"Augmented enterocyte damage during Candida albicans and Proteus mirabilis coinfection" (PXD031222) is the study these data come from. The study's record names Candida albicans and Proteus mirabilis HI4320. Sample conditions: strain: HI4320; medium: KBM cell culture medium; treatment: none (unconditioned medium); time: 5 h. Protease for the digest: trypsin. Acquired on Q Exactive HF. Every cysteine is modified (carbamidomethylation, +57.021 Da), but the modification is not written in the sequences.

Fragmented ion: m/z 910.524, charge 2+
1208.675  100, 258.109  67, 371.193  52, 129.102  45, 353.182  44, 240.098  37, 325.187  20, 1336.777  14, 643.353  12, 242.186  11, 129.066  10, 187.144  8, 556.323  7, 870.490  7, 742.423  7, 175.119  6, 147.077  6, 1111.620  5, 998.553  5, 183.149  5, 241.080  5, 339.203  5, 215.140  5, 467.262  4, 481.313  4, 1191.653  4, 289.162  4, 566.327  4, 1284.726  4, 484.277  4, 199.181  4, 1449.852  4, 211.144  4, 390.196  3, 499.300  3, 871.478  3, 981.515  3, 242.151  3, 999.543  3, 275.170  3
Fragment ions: 175.119 is y1, 183.149 is internal PL-CO, 211.144 is internal PL, 240.098 is b2-H2O, 241.080 is b2-NH3, 242.151 is internal QL, 242.186 is internal LK, 258.109 is b2, 289.162 is y3, 325.187 is internal GPLG, 339.203 is internal PLQ, 353.182 is b3-H2O, 371.193 is b3, 467.262 is internal PLQQ, 484.277 is b4, 499.300 is y5, 556.323 is y6, 566.327 is internal PLQQV, 643.353 is y7, 742.423 is y8, 870.490 is y9, 981.515 is y10-NH3, 998.553 is y10, 1111.620 is y11, 1191.653 is y12-NH3, 1208.675 is y12, 1336.777 is y13, 1449.852 is y14
Match: EQLLKPLQQVSGPLGGR
Match confidence: 99%
PTMs: none
Chemical formula: C80H138N24O24
Bonds covered: 13 of 16
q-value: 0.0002
Precursor neutral mass: 1819.033 Da
Order not shown by the fragments: E1-Q2, P13-L14